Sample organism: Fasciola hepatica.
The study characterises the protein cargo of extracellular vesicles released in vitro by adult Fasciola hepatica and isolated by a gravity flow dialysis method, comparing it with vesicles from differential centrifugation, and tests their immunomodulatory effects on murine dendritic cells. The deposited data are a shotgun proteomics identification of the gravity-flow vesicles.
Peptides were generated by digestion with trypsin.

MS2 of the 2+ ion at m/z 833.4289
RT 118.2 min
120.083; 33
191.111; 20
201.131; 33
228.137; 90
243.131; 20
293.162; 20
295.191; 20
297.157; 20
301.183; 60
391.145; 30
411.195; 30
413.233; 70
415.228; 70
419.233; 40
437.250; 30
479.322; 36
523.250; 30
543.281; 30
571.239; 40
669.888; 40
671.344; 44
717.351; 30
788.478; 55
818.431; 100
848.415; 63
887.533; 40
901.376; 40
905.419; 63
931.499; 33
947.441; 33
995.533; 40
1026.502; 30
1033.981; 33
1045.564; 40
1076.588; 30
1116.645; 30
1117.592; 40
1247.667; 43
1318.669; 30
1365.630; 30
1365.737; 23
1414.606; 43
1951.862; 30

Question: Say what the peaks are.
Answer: Imm-F at 120.083, y3 at 301.183, y4 at 415.228, b4 at 419.233, y5 at 543.281, y6 at 671.344, b7-H2O at 717.351, y7 at 818.431, y8 at 931.499, y12 at 1318.669

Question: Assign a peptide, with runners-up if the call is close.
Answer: SLFAMANIFQQNPGK
Assignment confidence: firm

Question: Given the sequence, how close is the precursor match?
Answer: Computed m/z 833.4245, giving +5.3 ppm error.

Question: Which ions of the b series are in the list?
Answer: b4.